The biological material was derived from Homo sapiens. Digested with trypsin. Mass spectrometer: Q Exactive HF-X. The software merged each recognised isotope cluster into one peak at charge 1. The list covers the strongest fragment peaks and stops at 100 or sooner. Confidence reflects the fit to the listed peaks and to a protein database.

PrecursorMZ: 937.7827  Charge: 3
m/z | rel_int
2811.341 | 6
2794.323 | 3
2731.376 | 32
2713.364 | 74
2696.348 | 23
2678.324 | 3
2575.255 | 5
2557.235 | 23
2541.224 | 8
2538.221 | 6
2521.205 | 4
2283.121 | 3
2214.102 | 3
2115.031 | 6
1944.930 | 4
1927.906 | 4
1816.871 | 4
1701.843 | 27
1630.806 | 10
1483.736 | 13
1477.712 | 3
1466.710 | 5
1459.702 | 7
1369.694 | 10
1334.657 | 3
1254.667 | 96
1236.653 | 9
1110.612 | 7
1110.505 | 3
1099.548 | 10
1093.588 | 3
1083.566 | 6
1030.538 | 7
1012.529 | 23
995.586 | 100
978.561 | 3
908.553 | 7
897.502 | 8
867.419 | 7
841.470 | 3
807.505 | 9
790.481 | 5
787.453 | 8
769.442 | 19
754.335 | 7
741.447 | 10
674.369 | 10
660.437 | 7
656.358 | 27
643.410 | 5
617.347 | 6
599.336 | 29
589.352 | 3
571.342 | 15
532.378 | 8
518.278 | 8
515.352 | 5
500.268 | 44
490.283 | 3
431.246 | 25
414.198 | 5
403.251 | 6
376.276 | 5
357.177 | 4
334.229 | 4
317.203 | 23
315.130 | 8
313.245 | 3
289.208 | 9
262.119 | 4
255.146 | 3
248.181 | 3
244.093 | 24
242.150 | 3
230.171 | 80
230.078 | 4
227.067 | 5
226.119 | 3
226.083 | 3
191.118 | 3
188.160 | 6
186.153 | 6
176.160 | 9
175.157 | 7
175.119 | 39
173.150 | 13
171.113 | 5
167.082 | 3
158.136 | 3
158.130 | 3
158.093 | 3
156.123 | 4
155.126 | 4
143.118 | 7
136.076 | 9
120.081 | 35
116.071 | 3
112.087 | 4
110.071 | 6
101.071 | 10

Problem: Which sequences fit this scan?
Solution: [TMT6plex]-SNS[Phospho]VGIQDAFNDGSDSTFQK[TMT6plex]R
ID confidence: very strong, 99%
Other possibilities: none close

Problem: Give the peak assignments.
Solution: 101.071 imm(Q), 112.087 imm(R-NH3), 120.081 imm(F), 143.118 int. GI-CO, 158.093 y1-NH3+, 171.113 int. GI, 175.119 y1+, 230.078 int. ND, 230.171 cleaved tag, 242.150 int. IQ, 244.093 int. QD, 262.119 int. FN, 289.208 a1+, 315.130 int. QDA, 317.203 b1+, 357.177 int. IQD, 403.251 a2+, 414.198 int. GIQD, 431.246 b2+, 500.268 b3-H3PO4+, 515.352 y2-NH3+, 532.378 y2+, 643.410 y3-NH3+, 656.358 b5-H3PO4+, 660.437 y3+, 754.335 b5+, 769.442 b6-H3PO4+, 790.481 y4-NH3+, 807.505 y4+, 867.419 b6+, 897.502 b7-H3PO4+, 908.553 y5+, 978.561 y6-NH3+, 995.586 y6+, 1012.529 b8-H3PO4+, 1083.566 b9-H3PO4+, 1093.588 y7-NH3+, 1110.505 b8+, 1110.612 y7+, 1236.653 y9-H2O+, 1254.667 y9+, 1369.694 y10+, 1459.702 b12-H3PO4+, 1466.710 y11-NH3+, 1483.736 y11+, 1630.806 y12+, 1701.843 y13+, 1816.871 y14+, 1927.906 y15-NH3+, 1944.930 y15+, 2115.031 y17+, 2214.102 y18+, 2283.121 y19-H3PO4+, 2811.341 p+

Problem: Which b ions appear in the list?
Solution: b1, b2, b5, b6 and b8.

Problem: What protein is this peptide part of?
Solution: AT-rich interactive domain-containing protein 1A (ARID1A, O14497), residues 1182 to 1202.